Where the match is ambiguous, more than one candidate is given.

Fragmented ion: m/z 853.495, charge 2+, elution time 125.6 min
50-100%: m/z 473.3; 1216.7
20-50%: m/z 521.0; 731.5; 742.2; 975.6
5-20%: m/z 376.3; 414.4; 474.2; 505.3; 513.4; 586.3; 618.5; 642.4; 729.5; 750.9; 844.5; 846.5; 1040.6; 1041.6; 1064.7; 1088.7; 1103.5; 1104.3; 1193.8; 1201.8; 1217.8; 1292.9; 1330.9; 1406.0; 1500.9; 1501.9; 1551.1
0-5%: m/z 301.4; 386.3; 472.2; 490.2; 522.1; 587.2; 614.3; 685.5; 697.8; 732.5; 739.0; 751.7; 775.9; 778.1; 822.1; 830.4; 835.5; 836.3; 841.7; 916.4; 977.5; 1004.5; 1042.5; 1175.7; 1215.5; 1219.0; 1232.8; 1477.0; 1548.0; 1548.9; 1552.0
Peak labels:
376.3 y1 +K(tmt)
505.3 y2 +E
618.5 y3 +I
731.5 y4 +L
846.5 y5 +D
977.5 y6 +M
1064.7 y7 +S
1193.8 y8 +E
1292.9 y9 +V
1406.0 y10 +L
301.4 b1 +(tmt)-A
414.4 b2 +L
513.4 b3 +V
642.4 b4 +E
729.5 b5 +S
975.6 b7 +MD
1088.7 b8 +L
1201.8 b9 +I
1330.9 b10 +E
1175.7 y8-18
386.3 a2
844.5 precursor-18(2+)
732.5 y4 isotope
Sequences that fit:
#1 (tmt)-ALVESMDLIEK(tmt) 99%
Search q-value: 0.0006; Source protein: Ankyrin repeat protein (PAPYR_10338, A0ABQ8U654); Residues: 1417-1427; Protein's organism: Paratrimastix pyriformis; Measured neutral mass: 1704.975 Da; Peptide ends: one end was not made by the enzyme; Order taken from the database: none

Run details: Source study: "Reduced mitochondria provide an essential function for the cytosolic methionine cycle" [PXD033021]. Sample organism: Paratrimastix pyriformis. Sample details: material: cells; tmt channels: differential centrifugation subcellular fractions (LOPIT). Proteolytic enzyme: trypsin. Setup: Orbitrap Fusion, CID. MS2 resolution: low (0.5 m/z tolerance).